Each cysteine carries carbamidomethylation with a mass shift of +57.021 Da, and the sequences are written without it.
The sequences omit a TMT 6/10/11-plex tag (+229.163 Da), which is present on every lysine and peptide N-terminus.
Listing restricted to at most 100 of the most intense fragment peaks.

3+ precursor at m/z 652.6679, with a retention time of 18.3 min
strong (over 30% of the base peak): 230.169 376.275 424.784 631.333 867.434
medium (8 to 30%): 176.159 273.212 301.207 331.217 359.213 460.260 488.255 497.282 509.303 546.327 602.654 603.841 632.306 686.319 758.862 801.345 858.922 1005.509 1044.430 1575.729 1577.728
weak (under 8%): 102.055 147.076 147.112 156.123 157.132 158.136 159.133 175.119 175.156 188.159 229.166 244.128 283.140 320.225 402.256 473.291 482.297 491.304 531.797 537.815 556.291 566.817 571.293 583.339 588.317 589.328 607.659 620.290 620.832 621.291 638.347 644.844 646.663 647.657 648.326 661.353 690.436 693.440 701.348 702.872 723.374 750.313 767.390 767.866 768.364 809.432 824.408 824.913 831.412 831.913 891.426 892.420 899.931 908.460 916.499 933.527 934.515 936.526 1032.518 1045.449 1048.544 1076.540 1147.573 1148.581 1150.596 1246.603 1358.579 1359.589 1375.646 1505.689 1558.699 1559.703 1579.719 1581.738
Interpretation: EEM(ox)DDQDKDK (confidence 99%)
Mods: oxidation on M3 | Molecular formula: C72[13C]12H137N16[15N]3O31S | Monoisotopic mass: 1954.9762 Da | Precursor mass error: +2.9 ppm | Backbone bonds with an ion: 9 of 9 | From protein: Thyroid hormone receptor-associated protein 3 (THRAP3, Q9Y2W1) | Residues: 428-437 | Protein's organism: Homo sapiens | Stretches of unproven order: none
Ion assignments: imm E = 102.055, cleaved tag = 230.169, a1 = 331.217, b1 = 359.213, y1 = 376.275, y3²⁺ = 424.784, a2 = 460.260, y2-H2O = 473.291, y4²⁺ = 482.297, b2 = 488.255, y2 = 491.304, y5-NH3²⁺ = 537.815, y5²⁺ = 546.327, b3-CH4SO = 571.293, internal-DKD = 588.317, y6²⁺ = 603.841, prec-CH4SO³⁺ = 631.333, prec-H2O³⁺ = 646.663, y7²⁺ = 661.353, b4-CH4SO = 686.319, b4 = 750.313, b5-CH4SO = 801.345, b7-CH4SO = 1044.430
Probable second peptide in the scan: APANPEPRPQ, 2+, precursor 653.36. Ions: y1 = 147.076, y2 = 244.128, y4 = 497.282, b4 = 583.339, y6 = 723.374, b6 = 809.432, y8 = 908.460, y9 = 1005.509

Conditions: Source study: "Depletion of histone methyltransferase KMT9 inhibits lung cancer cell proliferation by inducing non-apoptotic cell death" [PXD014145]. The sample was taken from Homo sapiens. Experimental condition: strain: A549; material: cells; time: 3 days after transfection; medium: DMEM with 10% fetal calf serum; mixed conditions: siControl and siKMT9alpha knock-down, 4 replicates each. Digestion enzyme: trypsin. Instrument: Q Exactive (fragmentation by HCD).